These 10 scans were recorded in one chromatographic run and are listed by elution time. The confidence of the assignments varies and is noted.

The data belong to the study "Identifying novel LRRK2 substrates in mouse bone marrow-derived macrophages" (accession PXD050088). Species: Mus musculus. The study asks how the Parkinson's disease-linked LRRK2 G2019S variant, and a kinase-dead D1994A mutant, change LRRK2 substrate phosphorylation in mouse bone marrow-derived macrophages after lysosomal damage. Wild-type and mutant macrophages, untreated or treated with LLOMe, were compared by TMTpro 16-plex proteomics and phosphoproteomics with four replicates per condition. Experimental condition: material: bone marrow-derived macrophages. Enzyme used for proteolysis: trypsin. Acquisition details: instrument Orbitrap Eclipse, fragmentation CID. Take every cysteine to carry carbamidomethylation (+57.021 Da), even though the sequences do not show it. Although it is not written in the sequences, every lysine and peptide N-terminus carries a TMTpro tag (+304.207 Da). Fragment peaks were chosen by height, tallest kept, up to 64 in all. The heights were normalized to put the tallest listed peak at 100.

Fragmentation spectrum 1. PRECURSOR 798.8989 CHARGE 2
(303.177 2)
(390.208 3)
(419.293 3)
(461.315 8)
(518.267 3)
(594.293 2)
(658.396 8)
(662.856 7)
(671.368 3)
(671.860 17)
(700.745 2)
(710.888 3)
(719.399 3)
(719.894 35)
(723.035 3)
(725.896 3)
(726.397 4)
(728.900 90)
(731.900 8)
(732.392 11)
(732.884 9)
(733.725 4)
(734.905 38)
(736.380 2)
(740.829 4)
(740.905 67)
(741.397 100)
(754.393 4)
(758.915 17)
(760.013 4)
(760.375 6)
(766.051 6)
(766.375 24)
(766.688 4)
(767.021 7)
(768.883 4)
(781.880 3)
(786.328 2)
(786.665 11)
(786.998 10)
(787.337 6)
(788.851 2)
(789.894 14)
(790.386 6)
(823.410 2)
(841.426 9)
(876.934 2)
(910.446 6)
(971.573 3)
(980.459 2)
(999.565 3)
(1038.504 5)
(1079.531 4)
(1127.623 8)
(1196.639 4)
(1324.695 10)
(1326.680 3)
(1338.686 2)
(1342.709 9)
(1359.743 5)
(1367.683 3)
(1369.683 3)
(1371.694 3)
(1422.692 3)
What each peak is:
- y2, 303.177
- y3, 390.208
- b1, 461.315
- y4, 518.267
- b3-H3PO4, 658.396
- b9-H3PO4 2+, 662.856
- y6-H2O, 736.380
- y6, 754.393
- precursor-H2O 2+, 789.894
- precursor-NH3 2+, 790.386
- y7-H2O, 823.410
- y7, 841.426
- y8-H3PO4, 910.446
- b5, 980.459
- y9-H3PO4, 1038.504
- b6, 1079.531
- b8-H3PO4, 1196.639
- b9-H3PO4, 1324.695
- b9, 1422.692
Putative IDs:
1. RQS(+79.97)SHVQSQR, 95%
Elemental formula: C55[13C]7H107N22[15N]2O23P
Calculated mass: 1595.7854 Da
From protein: Stomatin (Stom, P54116)
Taxon: Mus musculus
Precursor neutral mass: 1595.783 Da

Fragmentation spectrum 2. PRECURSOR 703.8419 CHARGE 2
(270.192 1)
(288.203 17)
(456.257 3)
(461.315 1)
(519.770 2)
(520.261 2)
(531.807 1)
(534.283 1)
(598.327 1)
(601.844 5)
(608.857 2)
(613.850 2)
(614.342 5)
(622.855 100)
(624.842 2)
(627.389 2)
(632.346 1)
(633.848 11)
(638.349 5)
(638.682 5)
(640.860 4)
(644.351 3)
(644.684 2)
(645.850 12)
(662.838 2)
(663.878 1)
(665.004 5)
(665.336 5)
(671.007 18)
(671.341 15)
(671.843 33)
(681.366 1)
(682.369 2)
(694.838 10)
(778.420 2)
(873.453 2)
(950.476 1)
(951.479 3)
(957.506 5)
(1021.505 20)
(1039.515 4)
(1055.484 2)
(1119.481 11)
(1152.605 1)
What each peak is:
- y2-H2O, 270.192
- y2, 288.203
- b1, 461.315
- precursor-CH4SO 2+, 671.843
- precursor-H2O 2+, 694.838
- b4-H3PO4, 778.420
- b6-H3PO4, 1021.505
- b6-CH4SO, 1055.484
- b6, 1119.481
Putative IDs:
1. RTM(+15.99)S(+79.97)QDLR, 60%
2. RT(+79.97)M(+15.99)SQDLR, 30%
From protein: Rho GTPase-activating protein 25 (Arhgap25, Q8BYW1)
Taxon: Mus musculus
Precursor neutral mass: 1405.669 Da

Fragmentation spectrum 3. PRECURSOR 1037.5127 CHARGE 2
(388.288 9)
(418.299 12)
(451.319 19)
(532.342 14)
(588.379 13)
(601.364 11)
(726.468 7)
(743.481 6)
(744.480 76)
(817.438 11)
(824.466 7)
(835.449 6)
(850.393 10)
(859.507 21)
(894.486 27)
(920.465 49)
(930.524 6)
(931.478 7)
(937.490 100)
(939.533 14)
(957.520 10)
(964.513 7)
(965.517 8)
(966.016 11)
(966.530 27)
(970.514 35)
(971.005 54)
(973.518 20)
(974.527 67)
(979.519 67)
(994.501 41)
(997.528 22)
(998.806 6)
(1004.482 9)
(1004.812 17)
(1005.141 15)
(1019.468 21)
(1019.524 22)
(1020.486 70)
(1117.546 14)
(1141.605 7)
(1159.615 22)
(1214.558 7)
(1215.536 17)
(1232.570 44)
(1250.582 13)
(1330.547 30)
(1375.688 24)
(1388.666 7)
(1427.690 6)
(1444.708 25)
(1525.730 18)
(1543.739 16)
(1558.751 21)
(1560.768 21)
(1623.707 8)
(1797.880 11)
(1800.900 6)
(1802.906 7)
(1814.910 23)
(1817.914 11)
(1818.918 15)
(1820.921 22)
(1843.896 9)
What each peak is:
- b1, 418.299
- y1, 451.319
- b2, 532.342
- y2, 588.379
- b3-H3PO4, 601.364
- y3-H2O, 726.468
- y3, 744.480
- b5-H3PO4, 817.438
- y4, 859.507
- b6-H3PO4, 931.478
- b8-H3PO4, 1117.546
- y7-H2O, 1141.605
- y7, 1159.615
- b9-H3PO4, 1232.570
- b9, 1330.547
- y9, 1375.688
- b10-H3PO4, 1388.666
- y10-H3PO4, 1444.708
- b11-H3PO4, 1525.730
- y11-H3PO4, 1558.751
- b11, 1623.707
Putative IDs:
1. LNS(+79.97)SENGEDRHK, 95%
Elemental formula: C70[13C]14H139N22[15N]4O32P
Calculated mass: 2073.0137 Da
From protein: Arginine/serine-rich coiled-coil protein 2 (Rsrc2, A2RTL5)
Taxon: Mus musculus
Precursor neutral mass: 2073.011 Da

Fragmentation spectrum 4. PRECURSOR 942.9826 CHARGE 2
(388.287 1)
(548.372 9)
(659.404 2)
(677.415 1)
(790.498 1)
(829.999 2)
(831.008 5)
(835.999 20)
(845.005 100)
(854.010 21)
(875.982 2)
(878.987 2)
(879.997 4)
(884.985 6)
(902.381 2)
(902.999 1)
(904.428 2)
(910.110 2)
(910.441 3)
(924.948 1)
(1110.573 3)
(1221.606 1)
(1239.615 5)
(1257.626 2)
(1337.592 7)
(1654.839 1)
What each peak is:
- y2, 548.372
- y3-H2O, 659.404
- y3, 677.415
- y4, 790.498
- b5-H2O, 910.441
- b7-H3PO4, 1110.573
- b8-H3PO4, 1239.615
- b8, 1337.592
Putative IDs:
1. RGS(+79.97)RSS(+79.97)IEPK, 35%
2. RGS(+79.97)RS(+79.97)SIEPK, 30%
3. RGSRS(+79.97)S(+79.97)IEPK, 30%
From protein: Serine/arginine repetitive matrix protein 2 (Srrm2, Q8BTI8)
Taxon: Mus musculus
Precursor neutral mass: 1883.951 Da

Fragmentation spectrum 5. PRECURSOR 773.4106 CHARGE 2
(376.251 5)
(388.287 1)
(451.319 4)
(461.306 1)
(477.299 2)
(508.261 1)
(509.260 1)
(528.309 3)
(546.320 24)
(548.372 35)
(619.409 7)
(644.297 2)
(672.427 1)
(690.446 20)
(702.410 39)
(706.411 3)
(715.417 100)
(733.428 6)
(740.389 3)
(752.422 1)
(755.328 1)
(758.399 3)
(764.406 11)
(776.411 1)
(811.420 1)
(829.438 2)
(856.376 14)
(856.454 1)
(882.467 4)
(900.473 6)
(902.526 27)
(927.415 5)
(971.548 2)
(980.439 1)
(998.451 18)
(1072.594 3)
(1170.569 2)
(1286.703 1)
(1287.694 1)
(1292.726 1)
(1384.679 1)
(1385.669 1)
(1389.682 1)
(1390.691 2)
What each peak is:
- b1, 376.251
- y1, 451.319
- b2, 477.299
- b3-H3PO4, 546.320
- y2, 548.372
- y3, 619.409
- b3, 644.297
- y4, 690.446
- b5-H3PO4, 758.399
- precursor-H2O 2+, 764.406
- b6-H3PO4, 829.438
- b5, 856.376
- b7-H3PO4, 900.473
- y6, 902.526
- b6, 927.415
- y7-H3PO4, 971.548
- b7-H2O, 980.439
- b7, 998.451
- y8-H3PO4, 1072.594
- y8, 1170.569
Putative IDs:
1. ATS(+79.97)PDAAPK, 99%
Elemental formula: C52[13C]14H111N12[15N]4O23P
Calculated mass: 1544.8097 Da
From protein: E3 ubiquitin/ISG15 ligase TRIM25 (Trim25, Q61510)
Taxon: Mus musculus
Precursor neutral mass: 1544.807 Da

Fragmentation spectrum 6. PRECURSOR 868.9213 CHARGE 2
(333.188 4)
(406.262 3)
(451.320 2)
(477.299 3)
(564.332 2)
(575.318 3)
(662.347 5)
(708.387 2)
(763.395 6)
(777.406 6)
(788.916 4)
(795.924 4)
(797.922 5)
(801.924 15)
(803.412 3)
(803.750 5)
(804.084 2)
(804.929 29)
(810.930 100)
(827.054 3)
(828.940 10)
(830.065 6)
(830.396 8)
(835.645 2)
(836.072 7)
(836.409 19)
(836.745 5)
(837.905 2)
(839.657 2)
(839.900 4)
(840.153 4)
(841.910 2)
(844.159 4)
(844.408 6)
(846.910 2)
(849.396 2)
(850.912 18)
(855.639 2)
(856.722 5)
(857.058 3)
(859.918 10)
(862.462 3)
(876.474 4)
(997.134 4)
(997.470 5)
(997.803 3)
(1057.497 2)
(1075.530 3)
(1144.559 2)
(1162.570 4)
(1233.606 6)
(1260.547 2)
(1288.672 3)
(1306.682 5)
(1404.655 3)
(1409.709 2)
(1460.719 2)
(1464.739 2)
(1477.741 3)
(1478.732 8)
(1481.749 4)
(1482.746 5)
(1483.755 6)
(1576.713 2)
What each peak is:
- y3, 333.188
- b1, 406.262
- b2, 477.299
- b3, 564.332
- y5, 575.318
- y6, 662.347
- b5, 708.387
- y7, 763.395
- b6-H3PO4, 777.406
- precursor-H2O 2+, 859.918
- y8, 862.462
- b7-H3PO4, 876.474
- b8-H2O, 1057.497
- y11-H3PO4, 1075.530
- y12-H3PO4, 1162.570
- y13-H3PO4, 1233.606
- y12, 1260.547
- b11-H3PO4, 1306.682
- b11, 1404.655
- b13-H3PO4, 1464.739
Putative IDs:
1. TASGSS(+79.97)VTSLEGTR, 95%
Elemental formula: C61[13C]7H119N18[15N]2O30P
Calculated mass: 1735.8314 Da
From protein: Protein NDRG1 (Ndrg1, Q62433)
Taxon: Mus musculus
Precursor neutral mass: 1735.828 Da

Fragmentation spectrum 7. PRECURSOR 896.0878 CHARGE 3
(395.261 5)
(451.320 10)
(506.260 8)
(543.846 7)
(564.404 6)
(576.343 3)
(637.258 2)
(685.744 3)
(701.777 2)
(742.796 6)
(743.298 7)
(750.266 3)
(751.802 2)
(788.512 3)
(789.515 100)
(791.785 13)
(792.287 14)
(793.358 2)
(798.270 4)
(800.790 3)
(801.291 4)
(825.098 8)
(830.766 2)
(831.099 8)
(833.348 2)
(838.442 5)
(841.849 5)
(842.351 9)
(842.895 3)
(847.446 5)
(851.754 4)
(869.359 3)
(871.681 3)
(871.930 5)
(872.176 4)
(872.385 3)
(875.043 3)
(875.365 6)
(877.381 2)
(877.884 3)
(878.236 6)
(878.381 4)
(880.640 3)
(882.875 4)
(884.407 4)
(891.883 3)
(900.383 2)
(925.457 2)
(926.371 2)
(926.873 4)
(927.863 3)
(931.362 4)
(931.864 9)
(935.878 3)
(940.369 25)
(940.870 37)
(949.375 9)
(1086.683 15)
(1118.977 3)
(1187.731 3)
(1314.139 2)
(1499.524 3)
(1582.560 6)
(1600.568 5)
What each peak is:
- y4 2+, 395.261
- y1, 451.320
- y7 2+, 543.846
- y2, 564.404
- b2, 576.343
- b8 2+, 685.744
- b9 2+, 750.266
- b10-H3PO4 2+, 751.802
- y4, 789.515
- b10-H2O 2+, 791.785
- b10-H2O 2+ 13C, 792.287
- b10 2+, 800.790
- b10 2+ 13C, 801.291
- b4, 872.385
- b13-H3PO4 2+, 900.383
- b13-H2O 2+, 940.369
- b13-H2O 2+ 13C, 940.870
- b13 2+, 949.375
- y7, 1086.683
- y8, 1187.731
- b9, 1499.524
- b10-H2O, 1582.560
- b10, 1600.568
Putative IDs:
1. RDS(+79.97)ESES(+79.97)DETPTVPQLK, 55%
2. RDS(+79.97)ES(+79.97)ESDETPTVPQLK, 30%
3. RDSES(+79.97)ES(+79.97)DETPTVPQLK, 15%
From protein: H/ACA ribonucleoprotein complex subunit DKC1 (Dkc1, Q9ESX5)
Taxon: Mus musculus
Precursor neutral mass: 2685.242 Da

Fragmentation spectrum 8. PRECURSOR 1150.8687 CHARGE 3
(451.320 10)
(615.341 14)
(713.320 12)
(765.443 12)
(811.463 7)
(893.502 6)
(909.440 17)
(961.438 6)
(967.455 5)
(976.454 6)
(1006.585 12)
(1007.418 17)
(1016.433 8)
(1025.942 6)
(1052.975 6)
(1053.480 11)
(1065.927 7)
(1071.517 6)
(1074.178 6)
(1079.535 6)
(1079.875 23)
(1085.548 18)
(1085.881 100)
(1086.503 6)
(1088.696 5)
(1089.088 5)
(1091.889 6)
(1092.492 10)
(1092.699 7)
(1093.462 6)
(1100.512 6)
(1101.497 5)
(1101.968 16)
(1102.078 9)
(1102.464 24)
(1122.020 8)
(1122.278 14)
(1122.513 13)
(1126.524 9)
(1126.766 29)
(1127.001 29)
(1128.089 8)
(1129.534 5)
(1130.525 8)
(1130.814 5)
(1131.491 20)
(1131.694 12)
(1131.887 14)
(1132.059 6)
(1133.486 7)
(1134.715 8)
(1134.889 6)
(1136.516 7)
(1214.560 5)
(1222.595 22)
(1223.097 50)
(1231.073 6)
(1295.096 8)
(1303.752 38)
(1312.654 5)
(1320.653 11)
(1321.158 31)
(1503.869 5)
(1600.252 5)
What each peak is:
- y1, 451.320
- b4-H3PO4, 713.320
- y4, 765.443
- y5, 893.502
- b6-H3PO4, 909.440
- y6, 1006.585
- b6, 1007.418
- y16-NH3 2+, 1085.548
- y18 2+, 1222.595
- y18 2+ 13C, 1223.097
- y9, 1303.752
- y20 2+, 1320.653
- y20 2+ 13C, 1321.158
- y11, 1503.869
Putative IDs:
1. S(+79.97)TAS(+79.97)PVPCEEQCHSLPTVLQGQEK, 50%
2. ST(+79.97)AS(+79.97)PVPCEEQCHSLPTVLQGQEK, 40%
From protein: Junction-mediating and -regulatory protein (Jmy, Q9QXM1)
Taxon: Mus musculus
Precursor neutral mass: 3449.584 Da

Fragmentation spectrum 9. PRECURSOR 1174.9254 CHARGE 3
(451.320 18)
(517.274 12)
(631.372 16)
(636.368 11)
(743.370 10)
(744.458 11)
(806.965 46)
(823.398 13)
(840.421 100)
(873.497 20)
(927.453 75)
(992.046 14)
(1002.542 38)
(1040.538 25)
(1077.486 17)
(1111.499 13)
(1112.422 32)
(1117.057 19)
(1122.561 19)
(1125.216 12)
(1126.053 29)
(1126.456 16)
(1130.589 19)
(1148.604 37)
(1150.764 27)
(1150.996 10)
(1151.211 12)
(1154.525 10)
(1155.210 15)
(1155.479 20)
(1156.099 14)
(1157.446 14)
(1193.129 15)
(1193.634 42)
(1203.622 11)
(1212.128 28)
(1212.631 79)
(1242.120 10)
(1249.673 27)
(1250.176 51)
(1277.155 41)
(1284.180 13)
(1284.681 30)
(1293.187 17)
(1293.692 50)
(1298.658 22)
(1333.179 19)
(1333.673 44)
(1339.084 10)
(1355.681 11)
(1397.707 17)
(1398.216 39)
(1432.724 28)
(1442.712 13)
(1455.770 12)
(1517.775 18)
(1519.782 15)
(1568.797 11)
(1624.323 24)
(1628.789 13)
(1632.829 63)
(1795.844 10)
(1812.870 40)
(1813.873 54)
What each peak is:
- y4, 517.274
- b4-H3PO4, 631.372
- b9-H3PO4 2+, 636.368
- y6, 743.370
- b5-H3PO4, 744.458
- b12-H3PO4 2+, 806.965
- y7-NH3, 823.398
- y7, 840.421
- b6-H3PO4, 873.497
- y8, 927.453
- b16-H3PO4 2+, 992.046
- b7-H3PO4, 1002.542
- y9, 1040.538
- b20-H3PO4 2+, 1193.129
- b20-H3PO4 2+ 13C, 1193.634
- y22-NH3 2+, 1203.622
- y22 2+, 1212.128
- b20 2+, 1242.120
- b21-H3PO4 2+, 1249.673
- b21-H3PO4 2+ 13C, 1250.176
- b22-H3PO4 2+, 1293.187
- b22-H3PO4 2+ 13C, 1293.692
- b21 2+, 1298.658
- b22-H2O 2+, 1333.179
- b22-NH3 2+, 1333.673
- y12, 1355.681
- y25 2+, 1397.707
- y25 2+ 13C, 1398.216
- y13, 1442.712
- y17-NH3, 1795.844
- y17, 1812.870
- y17 13C, 1813.873
Putative IDs:
1. SGLS(+79.97)LEELRIVEGQGQSSEVISPPEEVNR, 65%
2. S(+79.97)GLSLEELRIVEGQGQSSEVISPPEEVNR, 35%
From protein: Kinesin-like protein KIF1B (Kif1b, Q60575)
Taxon: Mus musculus
Precursor neutral mass: 3521.754 Da

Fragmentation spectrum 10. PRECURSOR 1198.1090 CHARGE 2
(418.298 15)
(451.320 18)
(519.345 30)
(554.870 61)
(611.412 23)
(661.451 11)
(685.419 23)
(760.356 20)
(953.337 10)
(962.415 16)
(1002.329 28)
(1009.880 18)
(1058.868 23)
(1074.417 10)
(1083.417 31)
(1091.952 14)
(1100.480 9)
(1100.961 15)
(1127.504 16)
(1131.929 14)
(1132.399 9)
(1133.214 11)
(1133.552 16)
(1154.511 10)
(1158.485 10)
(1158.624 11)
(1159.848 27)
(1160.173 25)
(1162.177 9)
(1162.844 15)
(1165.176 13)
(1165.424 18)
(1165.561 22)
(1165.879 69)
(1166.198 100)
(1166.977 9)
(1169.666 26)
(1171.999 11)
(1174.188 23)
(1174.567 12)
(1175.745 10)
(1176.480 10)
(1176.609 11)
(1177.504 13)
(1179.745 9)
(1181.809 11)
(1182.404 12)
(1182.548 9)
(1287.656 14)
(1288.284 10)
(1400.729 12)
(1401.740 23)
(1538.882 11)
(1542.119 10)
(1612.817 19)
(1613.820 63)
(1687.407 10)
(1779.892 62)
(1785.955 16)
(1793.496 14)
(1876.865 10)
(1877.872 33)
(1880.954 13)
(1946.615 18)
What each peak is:
- b1, 418.298
- b2, 519.345
- b4-H3PO4, 685.419
- y7, 760.356
- y9, 962.415
- y11, 1174.567
- y12, 1287.656
- y13, 1400.729
- y15, 1612.817
- y17, 1876.865
Putative IDs:
1. LTPS(+79.97)PDIIVLSDNEASSPR, 90%
Elemental formula: C94[13C]7H169N24[15N]2O38P
Calculated mass: 2394.2004 Da
From protein: Transcriptional repressor p66-beta (Gatad2b, Q8VHR5)
Taxon: Mus musculus
Precursor neutral mass: 2394.203 Da